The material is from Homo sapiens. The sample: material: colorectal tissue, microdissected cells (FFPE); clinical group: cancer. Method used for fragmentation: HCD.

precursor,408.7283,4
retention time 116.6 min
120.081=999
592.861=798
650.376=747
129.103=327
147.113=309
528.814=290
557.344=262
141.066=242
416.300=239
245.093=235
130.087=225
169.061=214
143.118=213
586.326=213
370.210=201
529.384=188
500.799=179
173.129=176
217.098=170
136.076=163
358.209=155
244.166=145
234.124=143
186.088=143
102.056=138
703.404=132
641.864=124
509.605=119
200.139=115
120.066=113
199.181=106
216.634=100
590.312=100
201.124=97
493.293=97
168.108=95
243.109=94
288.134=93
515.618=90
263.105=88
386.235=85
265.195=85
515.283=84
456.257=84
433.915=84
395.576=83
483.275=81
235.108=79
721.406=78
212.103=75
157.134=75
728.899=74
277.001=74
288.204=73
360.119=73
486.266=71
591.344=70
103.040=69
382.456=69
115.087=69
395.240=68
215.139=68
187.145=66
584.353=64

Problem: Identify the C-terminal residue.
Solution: Lysine (K).

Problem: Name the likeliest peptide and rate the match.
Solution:
  ANFDAIRDAEILRK [0.99]

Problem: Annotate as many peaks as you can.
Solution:
F immonium	120.081
y10^2	592.861
y11^2	650.376
y1-H2O	129.103
y1	147.113
y9^2	557.344
y3	416.300
y1-NH3	130.087
b2-NH3	169.061
y4	529.384
y8^2	500.799
b2	186.088
E immonium	102.056
y11-NH3^2	641.864
y3-NH3^2	200.139
int FD	263.105
y4^2	265.195
int DAIR	456.257
y11^3	433.915
y10^3	395.576
int FD-CO	235.108
y10-NH3^2	584.353

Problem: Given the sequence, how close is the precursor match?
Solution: We calculate m/z 408.7271, so the error is +3.1 ppm.

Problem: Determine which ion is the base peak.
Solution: The ion F immonium gives the peak at m/z 120.081; it corresponds to the immonium ion of phenylalanine.

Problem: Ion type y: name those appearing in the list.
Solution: y1, y3, y4, y8, y9, y10 and y11.